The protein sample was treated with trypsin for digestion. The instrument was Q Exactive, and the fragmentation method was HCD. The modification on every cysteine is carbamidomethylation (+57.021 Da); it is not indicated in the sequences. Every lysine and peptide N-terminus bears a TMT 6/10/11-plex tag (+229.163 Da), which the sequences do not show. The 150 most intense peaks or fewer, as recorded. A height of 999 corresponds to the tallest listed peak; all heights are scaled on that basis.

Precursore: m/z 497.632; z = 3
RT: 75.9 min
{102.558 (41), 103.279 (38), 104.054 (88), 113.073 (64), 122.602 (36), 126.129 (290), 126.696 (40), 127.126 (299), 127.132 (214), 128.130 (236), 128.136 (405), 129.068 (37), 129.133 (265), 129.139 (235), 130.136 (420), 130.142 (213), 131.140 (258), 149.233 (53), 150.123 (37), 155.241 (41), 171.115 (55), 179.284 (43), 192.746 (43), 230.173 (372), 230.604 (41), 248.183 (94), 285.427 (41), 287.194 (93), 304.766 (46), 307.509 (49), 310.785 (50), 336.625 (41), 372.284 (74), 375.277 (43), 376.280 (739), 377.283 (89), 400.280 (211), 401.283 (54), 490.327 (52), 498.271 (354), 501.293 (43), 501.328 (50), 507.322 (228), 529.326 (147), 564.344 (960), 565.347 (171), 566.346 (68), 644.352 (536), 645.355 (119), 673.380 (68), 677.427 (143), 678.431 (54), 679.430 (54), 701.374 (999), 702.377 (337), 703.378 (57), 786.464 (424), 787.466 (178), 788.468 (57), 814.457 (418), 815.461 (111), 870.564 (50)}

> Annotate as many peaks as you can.
y(1)	376.28
y(2)	507.32
y(3)	564.34
y(4)	677.43
b(1)	287.19
b(2)	400.28
b(3)	529.33
b(4)	644.35
b(5)	701.37
b(6)	814.46
a(2)	372.28
a(3)	501.33
a(5)	673.38
a(6)	786.46
int(GL)	171.12
immonium M	104.05
tag ion	230.17
reporter	126.13
reporter	127.13
reporter	127.13
reporter	128.13
reporter	128.14
reporter	129.13
reporter	129.14
reporter	130.14
reporter	130.14
reporter	131.14
y(1)+i	377.28
b(2)+i	401.28
y(3)+i	565.35
y(3)+2i	566.35
b(4)+i	645.36
y(4)+i	678.43
b(5)+i	702.38
b(5)+2i	703.38
a(6)+i	787.47
a(6)+2i	788.47
b(6)+i	815.46

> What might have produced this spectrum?
* GLEDGLLGMK [secure]

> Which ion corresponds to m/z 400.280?
The signal at m/z 400.280 corresponds to b(2), namely the first 2 residues (GL), charge 1+.

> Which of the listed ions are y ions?
y1, y2, y3 and y4.

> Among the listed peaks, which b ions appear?
b1, b2, b3, b4, b5 and b6.